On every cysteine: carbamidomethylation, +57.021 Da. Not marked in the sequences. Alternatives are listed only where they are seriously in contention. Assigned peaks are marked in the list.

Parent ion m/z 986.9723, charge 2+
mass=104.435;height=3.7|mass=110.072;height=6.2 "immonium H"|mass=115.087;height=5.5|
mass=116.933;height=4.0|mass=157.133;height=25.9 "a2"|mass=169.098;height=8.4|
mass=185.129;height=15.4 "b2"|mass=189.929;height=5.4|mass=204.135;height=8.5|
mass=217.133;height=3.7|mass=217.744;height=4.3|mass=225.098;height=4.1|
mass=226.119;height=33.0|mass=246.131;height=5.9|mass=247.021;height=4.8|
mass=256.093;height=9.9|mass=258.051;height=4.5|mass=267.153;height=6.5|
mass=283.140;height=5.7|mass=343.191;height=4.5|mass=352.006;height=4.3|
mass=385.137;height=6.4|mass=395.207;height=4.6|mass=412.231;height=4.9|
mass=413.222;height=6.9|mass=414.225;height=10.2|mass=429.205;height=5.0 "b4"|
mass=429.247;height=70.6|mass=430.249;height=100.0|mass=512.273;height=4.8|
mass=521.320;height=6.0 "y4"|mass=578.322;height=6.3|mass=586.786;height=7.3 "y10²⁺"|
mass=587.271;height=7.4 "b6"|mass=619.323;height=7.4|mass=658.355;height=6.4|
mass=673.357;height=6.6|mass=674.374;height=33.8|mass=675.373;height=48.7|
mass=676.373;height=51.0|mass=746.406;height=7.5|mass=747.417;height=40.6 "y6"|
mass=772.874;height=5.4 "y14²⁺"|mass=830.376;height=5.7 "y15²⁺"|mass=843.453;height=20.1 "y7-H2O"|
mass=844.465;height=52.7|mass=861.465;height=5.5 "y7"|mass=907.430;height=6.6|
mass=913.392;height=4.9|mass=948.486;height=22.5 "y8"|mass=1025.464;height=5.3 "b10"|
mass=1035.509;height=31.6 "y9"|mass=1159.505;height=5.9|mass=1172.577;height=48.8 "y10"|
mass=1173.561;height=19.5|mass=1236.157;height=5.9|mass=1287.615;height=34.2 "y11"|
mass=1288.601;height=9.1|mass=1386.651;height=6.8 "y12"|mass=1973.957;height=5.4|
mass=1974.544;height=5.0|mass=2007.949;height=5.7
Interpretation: ALEDSAVDHSSNPEAFRK (0.99)
Modifications: none | Formula: C83H129N25O31 | Protein match: T-complex protein 1 subunit beta (NCU02207, Q7S465) | Neutral mass: 1971.930 Da | Order not fixed by the main ion series: A1-L2, S5-A6, P13-E14, A15-K18

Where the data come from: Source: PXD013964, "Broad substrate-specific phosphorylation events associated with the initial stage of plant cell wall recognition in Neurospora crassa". Species: Neurospora crassa. Conditions of this sample: strain: FGSC 2489; genotype: wild type; medium: Vogel's salts, pre-grown on 2% sucrose; treatment: D-xylose; dose: 2 mM; time: 2 minute. The digestion used trypsin. MS instrument: Q Exactive.